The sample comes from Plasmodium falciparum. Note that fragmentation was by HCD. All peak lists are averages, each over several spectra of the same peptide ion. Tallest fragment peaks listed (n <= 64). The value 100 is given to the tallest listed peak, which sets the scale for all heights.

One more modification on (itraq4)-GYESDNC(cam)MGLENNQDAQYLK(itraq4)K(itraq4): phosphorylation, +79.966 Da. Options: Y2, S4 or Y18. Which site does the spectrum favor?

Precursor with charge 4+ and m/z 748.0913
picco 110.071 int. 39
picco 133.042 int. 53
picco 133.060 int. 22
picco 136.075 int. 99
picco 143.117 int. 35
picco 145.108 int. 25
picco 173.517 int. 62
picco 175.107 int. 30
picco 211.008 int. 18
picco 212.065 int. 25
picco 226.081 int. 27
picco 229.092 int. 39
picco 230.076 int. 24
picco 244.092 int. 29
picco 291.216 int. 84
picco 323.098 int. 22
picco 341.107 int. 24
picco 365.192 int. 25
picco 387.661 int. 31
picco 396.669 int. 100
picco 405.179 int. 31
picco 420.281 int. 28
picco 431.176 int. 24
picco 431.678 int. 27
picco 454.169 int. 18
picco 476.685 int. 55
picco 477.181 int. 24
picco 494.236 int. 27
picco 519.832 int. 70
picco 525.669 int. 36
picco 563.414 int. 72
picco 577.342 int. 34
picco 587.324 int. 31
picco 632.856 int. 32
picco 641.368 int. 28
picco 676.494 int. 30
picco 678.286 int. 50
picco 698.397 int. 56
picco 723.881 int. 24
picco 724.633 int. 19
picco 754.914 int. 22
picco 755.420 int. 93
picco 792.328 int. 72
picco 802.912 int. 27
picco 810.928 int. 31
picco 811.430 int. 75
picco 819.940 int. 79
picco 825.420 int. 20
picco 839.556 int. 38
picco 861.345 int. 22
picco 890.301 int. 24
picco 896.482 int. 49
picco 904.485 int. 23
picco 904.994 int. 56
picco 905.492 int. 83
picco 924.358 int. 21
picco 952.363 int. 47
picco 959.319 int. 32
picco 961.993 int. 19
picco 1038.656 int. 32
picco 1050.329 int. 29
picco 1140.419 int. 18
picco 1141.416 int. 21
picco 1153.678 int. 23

The site is S4, and the peptide is written (itraq4)-GYES(ph)DNC(cam)MGLENNQDAQYLK(itraq4)K(itraq4). A fit to b2 at 365.192 and b3 at 494.236 is obtained with S4 and not with Y2. Checked against y6(2+) at 519.832, y10(2+) at 755.420 and y11(2+) at 819.940: S4 fits, no fit for Y18.

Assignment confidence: confident
Fragment annotation: 136.075 [imm(Y)], 755.420 [y10(2+)], 291.216 [y1], 905.492 [y13(2+) M+1], 819.940 [y11(2+)], 811.430 [y11-17(2+)], 563.414 [y2], 792.328 [b6-98], 519.832 [y6(2+)], 904.994 [y13(2+)], 698.397 [y9(2+)], 133.042 [imm(C(cam))], 678.286 [b5-98], 896.482 [y13-17(2+)], 952.363 [b7-98], 229.092 [int NN], 839.556 [y4], 577.342 [y7(2+)], 632.856 [y8-17(2+)], 1038.656 [y6], 810.928 [y11-18(2+)], 676.494 [y3], 244.092 [int EN], 1050.329 [b7], 641.368 [y8(2+)], 420.281 [y4(2+)], 226.081 [int EN-18], 494.236 [b3], 145.108 [tag ion], 365.192 [b2], 890.301 [b6], 230.076 [int DN], 1153.678 [y7], 1141.416 [b9-98 M+1], 961.993 [y14-17(2+)], 1140.419 [b9-98]